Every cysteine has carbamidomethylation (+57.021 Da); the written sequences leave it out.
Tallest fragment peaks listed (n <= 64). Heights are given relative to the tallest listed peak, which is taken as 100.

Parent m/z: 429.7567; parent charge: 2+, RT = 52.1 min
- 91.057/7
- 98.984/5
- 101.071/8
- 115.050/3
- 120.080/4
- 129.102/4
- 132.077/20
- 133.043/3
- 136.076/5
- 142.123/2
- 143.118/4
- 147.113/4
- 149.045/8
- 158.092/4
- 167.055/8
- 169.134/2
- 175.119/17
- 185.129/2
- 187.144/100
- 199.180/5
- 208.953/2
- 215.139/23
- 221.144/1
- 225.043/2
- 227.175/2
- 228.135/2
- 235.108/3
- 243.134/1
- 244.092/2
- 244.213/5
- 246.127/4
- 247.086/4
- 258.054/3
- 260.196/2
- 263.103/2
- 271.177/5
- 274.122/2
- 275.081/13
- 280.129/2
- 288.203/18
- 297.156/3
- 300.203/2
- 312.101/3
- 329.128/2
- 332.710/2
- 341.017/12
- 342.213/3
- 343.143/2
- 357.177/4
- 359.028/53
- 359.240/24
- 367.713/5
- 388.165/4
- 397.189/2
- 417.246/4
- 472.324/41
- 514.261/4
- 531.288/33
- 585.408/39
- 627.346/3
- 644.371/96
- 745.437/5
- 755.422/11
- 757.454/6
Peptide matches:
1) TLLNEIR	99%
Elemental formula: C37H67N11O12; Precursor error: +2.1 ppm; Matched intensity: 49%; Bonds covered: 6 of 6; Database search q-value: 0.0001; Source protein: Ras GTPase activating protein, putative (EHI_035800, C4LY07); Stretches of unproven order: none
Fragment ions: 158.092 = y1-NH3; 175.119 = y1; 187.144 = a2; 199.180 = internal-LL-CO; 215.139 = b2; 227.175 = internal-LL; 228.135 = internal-LN; 243.134 = internal-EI; 244.092 = internal-NE; 271.177 = y2-NH3; 288.203 = y2; 357.177 = internal-LNE; 417.246 = y3; 514.261 = y4-NH3; 531.288 = y4; 627.346 = y5-NH3; 644.371 = y5; 757.454 = y6
Apparently also in the isolation window: NCLIALR, 2+, precursor 430.25. Ions: 275.081 = b2; 359.240 = y3; 388.165 = b3; 472.324 = y4; 585.408 = y5; 745.437 = y6

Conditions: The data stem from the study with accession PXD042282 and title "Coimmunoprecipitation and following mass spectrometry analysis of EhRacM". The sample analysed here came from Entamoeba histolytica HM-1:IMSS. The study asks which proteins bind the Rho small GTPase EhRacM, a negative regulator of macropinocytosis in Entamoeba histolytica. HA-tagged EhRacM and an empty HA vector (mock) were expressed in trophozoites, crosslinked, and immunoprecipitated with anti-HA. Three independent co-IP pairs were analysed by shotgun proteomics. Experimental condition: strain: HM-1:IMSS; material: trophozoites; genotype: HA-EhRacM overexpression; treatment: DSP crosslinking; medium: BIS medium; extract: anti-HA co-immunoprecipitation eluate. The digestion used trypsin. Data were collected on Orbitrap Fusion Lumos.